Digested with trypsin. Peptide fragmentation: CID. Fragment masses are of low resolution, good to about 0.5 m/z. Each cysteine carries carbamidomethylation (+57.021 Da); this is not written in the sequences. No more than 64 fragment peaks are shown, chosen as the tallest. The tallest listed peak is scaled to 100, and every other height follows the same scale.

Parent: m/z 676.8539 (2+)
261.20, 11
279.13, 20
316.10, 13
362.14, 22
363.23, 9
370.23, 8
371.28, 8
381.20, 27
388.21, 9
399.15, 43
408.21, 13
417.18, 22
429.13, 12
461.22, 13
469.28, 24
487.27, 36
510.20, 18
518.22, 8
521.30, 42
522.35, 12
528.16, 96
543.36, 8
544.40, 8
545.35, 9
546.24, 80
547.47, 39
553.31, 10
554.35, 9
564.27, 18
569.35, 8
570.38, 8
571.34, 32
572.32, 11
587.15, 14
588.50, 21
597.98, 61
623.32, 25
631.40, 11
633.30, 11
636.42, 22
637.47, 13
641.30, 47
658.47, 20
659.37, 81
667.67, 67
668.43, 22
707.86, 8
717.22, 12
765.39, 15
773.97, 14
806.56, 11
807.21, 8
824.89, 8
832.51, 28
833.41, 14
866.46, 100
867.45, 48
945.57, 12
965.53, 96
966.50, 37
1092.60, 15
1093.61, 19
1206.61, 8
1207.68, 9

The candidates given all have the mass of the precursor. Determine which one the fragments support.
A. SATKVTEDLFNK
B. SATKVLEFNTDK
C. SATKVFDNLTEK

Answer: A

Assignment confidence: very high
Interpreted peaks: y2 261.20; b4-H2O 370.23; b4 388.21; y3 408.21; b5-H2O 469.28; b5 487.27; y4 521.30; y4 iso1 522.35; b6-NH3 571.34; b6-NH3 iso1 572.32; b6 588.50; y10(2+) 597.98; y11(2+) 633.30; y5 636.42; precursor-H2O(2+) 667.67; y6 765.39; b8 832.51; b8 iso1 833.41; y7 866.46; y7 iso1 867.45; b9 945.57; y8 965.53; y8 iso1 966.50; b10 1092.60; y9 1093.61; b11 1206.61